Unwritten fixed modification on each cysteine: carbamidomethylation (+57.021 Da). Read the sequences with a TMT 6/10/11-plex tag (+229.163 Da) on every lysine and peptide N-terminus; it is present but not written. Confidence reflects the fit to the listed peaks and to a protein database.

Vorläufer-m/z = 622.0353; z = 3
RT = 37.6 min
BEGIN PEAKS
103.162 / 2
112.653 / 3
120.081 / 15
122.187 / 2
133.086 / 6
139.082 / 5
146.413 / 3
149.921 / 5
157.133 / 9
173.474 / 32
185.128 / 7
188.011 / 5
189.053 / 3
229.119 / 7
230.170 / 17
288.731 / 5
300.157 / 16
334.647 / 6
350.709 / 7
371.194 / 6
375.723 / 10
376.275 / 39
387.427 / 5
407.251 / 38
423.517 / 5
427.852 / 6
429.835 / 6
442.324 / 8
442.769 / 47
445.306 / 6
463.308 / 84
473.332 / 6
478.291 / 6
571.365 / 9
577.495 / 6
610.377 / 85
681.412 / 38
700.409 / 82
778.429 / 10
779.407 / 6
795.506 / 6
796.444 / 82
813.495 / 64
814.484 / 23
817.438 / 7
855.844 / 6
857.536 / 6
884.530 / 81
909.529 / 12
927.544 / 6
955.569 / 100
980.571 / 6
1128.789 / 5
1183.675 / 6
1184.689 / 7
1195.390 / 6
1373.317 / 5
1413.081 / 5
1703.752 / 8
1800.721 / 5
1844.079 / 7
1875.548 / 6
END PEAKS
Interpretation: VLEELAAIDAFSK (firm)
Modifications: only the fixed ones | Chemical formula: C80[13C]8H144N16[15N]2O25 | Monoisotopic mass: 1863.0759 Da | Mass error: +4.4 ppm | Share of listed intensity explained: 70% | Bond coverage: 11 of 12 | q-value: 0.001 | Protein match: Vacuolar protein sorting-associated protein 35 (CHLRE_01g029650v5, A0A2K3E6N4) | Protein positions: 325-337 | Organism: Chlamydomonas reinhardtii | Observed mass: 1863.084 Da
Peak labels:
BEGIN PEAKS
103.162 / 2 = n/a
112.653 / 3 = n/a
120.081 / 15 = immonium F
122.187 / 2 = n/a
133.086 / 6 = n/a
139.082 / 5 = n/a
146.413 / 3 = n/a
149.921 / 5 = n/a
157.133 / 9 = internal-LA-CO
173.474 / 32 = n/a
185.128 / 7 = internal-LA
188.011 / 5 = n/a
189.053 / 3 = n/a
229.119 / 7 = internal-ID
230.170 / 17 = whole tag
288.731 / 5 = n/a
300.157 / 16 = internal-AID
334.647 / 6 = n/a
350.709 / 7 = n/a
371.194 / 6 = internal-AAID
375.723 / 10 = n/a
376.275 / 39 = y1
387.427 / 5 = n/a
407.251 / 38 = n/a
423.517 / 5 = n/a
427.852 / 6 = n/a
429.835 / 6 = n/a
442.324 / 8 = b2
442.769 / 47 = n/a
445.306 / 6 = n/a
463.308 / 84 = y2
473.332 / 6 = n/a
478.291 / 6 = n/a
571.365 / 9 = b3
577.495 / 6 = n/a
610.377 / 85 = y3
681.412 / 38 = y4
700.409 / 82 = b4
778.429 / 10 = y5-H2O
779.407 / 6 = y5-NH3
795.506 / 6 = n/a
796.444 / 82 = y5
813.495 / 64 = b5
814.484 / 23 = n/a
817.438 / 7 = n/a
855.844 / 6 = n/a
857.536 / 6 = n/a
884.530 / 81 = b6
909.529 / 12 = y6
927.544 / 6 = n/a
955.569 / 100 = b7
980.571 / 6 = y7
1128.789 / 5 = n/a
1183.675 / 6 = b9
1184.689 / 7 = n/a
1195.390 / 6 = n/a
1373.317 / 5 = n/a
1413.081 / 5 = n/a
1703.752 / 8 = n/a
1800.721 / 5 = n/a
1844.079 / 7 = n/a
1875.548 / 6 = n/a
END PEAKS

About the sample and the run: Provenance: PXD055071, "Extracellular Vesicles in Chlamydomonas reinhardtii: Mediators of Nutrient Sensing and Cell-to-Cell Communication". The biological source of the sample is Chlamydomonas reinhardtii. Digestion protease: trypsin. Instrument: Orbitrap Fusion, HCD.